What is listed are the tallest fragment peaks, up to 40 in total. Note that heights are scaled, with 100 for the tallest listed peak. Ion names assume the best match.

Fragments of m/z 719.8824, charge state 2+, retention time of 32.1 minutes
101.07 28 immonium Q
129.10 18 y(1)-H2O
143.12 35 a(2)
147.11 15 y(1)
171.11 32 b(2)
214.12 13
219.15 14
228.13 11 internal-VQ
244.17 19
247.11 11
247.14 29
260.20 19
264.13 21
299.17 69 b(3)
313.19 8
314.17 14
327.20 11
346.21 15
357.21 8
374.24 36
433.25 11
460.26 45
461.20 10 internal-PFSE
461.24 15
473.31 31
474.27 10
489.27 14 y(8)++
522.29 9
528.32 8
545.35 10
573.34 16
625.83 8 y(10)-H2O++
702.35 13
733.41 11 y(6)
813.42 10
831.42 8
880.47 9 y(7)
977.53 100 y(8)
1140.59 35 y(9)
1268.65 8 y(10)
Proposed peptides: {"AVQYPFSELKEK": "firm, 99%"}
Monoisotopic mass: 1437.7504 Da; Explained intensity: 50%; Cleavages seen: 6 of 11; Protein: UDP-N-acetylmuramoylalanine--D-glutamate ligase (murD, A0A1P8JI15); Location: 230-241; Measured neutral mass: 1437.750 Da

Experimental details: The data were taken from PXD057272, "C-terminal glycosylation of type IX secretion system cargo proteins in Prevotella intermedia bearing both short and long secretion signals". Sample: Prevotella intermedia ATCC 25611 = DSM 20706. Digestion protease: trypsin. These spectra were measured on Orbitrap Fusion Lumos.